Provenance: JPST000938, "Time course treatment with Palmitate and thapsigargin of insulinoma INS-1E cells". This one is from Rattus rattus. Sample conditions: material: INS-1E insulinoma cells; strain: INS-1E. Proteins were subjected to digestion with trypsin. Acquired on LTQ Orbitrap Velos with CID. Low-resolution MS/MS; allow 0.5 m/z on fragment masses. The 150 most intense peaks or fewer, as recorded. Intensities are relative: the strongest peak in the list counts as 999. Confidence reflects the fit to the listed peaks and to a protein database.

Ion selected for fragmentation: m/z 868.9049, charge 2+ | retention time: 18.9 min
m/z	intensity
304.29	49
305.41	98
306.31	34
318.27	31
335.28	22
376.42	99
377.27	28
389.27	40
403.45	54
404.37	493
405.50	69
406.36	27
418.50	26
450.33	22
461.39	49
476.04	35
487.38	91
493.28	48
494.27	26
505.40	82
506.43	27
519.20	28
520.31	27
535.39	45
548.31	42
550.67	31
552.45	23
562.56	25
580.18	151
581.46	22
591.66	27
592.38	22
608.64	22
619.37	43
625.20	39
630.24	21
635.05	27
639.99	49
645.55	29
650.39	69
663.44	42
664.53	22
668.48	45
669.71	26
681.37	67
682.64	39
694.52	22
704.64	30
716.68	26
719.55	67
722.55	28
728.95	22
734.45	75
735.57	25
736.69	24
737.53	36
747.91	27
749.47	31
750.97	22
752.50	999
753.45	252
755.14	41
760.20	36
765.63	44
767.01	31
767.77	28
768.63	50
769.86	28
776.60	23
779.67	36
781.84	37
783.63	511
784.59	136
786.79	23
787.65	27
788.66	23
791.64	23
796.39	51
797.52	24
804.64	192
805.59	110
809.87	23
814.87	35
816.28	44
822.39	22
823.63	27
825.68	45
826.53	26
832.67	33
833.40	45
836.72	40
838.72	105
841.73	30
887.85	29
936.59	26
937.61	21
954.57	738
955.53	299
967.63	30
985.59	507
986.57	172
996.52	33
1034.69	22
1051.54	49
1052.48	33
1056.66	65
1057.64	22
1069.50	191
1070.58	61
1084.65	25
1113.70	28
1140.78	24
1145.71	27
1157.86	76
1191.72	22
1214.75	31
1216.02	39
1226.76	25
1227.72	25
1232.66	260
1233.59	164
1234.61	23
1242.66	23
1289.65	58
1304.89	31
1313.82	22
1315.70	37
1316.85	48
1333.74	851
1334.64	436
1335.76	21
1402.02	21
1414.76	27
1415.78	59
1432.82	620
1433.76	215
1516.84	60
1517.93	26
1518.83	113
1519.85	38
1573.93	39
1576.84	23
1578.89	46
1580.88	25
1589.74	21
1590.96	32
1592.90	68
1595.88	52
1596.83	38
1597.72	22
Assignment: [+304.2054]-VTYDSDATSSAC[+57.0215]R
Confidence in the match: confident
Competing matches: none
Modifications: an iTRAQ 8-plex tag on the N-terminus and carbamidomethylation on C12
Calculated monoisotopic mass: 1735.7990 Da
Share of listed intensity explained: 58%
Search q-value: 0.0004
From protein: Leptin receptor gene-related protein (Leprot, Q9JLS8)
Protein positions: 55-67
Measured neutral mass: 1735.795 Da
Peak annotations:
  318.27 y_2-NH3+
  335.28 y_2+
  376.42 a_1+
  389.27 y_3-NH3+
  404.37 b_1+
  405.50 b_1+ iso1
  406.36 y_3+
  487.38 b_2-H2O+
  493.28 y_4+
  505.40 b_2+
  506.43 b_2+ iso1
  663.44 y_6-H2O+
  664.53 y_6-H2O+ iso1
  668.48 b_3+
  681.37 y_6+
  734.45 y_7-H2O+
  735.57 y_7-H2O+ iso1
  752.50 y_7+
  753.45 y_7+ iso1
  765.63 b_4-H2O+
  783.63 b_4+
  784.59 b_4+ iso1
  954.57 y_9+
  955.53 y_9+ iso1
  967.63 b_6-H2O+
  985.59 b_6+
  986.57 b_6+ iso1
  1051.54 y_10-H2O+
  1056.66 b_7+
  1057.64 b_7+ iso1
  1069.50 y_10+
  1070.58 y_10+ iso1
  1226.76 b_9-H2O+
  1232.66 y_11+
  1233.59 y_11+ iso1
  1313.82 b_10-H2O+
  1333.74 y_12+
  1334.64 y_12+ iso1